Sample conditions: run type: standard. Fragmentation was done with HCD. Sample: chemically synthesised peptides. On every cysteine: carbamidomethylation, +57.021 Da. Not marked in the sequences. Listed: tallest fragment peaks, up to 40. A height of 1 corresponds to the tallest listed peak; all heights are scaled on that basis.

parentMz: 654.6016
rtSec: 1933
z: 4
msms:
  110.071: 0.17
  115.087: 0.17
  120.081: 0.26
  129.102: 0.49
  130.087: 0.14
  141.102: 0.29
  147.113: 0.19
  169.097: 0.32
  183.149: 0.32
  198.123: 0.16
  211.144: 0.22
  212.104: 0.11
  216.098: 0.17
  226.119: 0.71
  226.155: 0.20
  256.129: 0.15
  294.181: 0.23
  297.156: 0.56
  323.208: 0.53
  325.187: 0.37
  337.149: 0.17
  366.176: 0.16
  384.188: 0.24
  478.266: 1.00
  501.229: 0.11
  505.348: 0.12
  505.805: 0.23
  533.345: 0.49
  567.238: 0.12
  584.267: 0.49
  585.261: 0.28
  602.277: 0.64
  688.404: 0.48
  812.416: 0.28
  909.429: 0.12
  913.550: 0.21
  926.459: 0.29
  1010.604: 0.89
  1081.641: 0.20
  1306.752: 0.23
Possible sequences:
1. KEDQTPLNPASQPQAPPKPIPSFK (prob. 99%)
Mods: none | Precursor mass error: +0.7 ppm | Bonds covered: 12 of 23 | Neutral mass: 2614.377 Da | Order not fixed by the main ion series: K1-Q4, P6-L7, P9-Q12, P13-Q14, P17-K18, P19-I20, P21-S22
Interpreted peaks: 147.11: y1 +K | 294.18: y2 +F | 478.27: y4 +PS | 688.40: y6 +PI | 913.55: y8 +PK | 1010.60: y9 +P | 505.81: y9 2+ | 1081.64: y10 +A | 1306.75: y12 +PQ | 501.23: b4 | 602.28: b5 +T | 812.42: b7 +PL | 926.46: b8 +N | 129.10: y1-H2O | 130.09: y1-NH3 | 584.27: b5-H2O | 909.43: b8-NH3 | 141.10: PA-CO internal | 169.10: PA internal | 183.15: PL-CO internal | 198.12: QP-CO internal | 211.14: PL internal | 212.10: NP internal | 216.10: SQ internal | 226.12: QP internal | 226.16: PK internal | 256.13: PAS internal | 297.16: PQA internal | 323.21: PPK internal | 325.19: PLN internal | 384.19: PASQ internal | 533.35: PPKPI internal | 120.08: Imm-F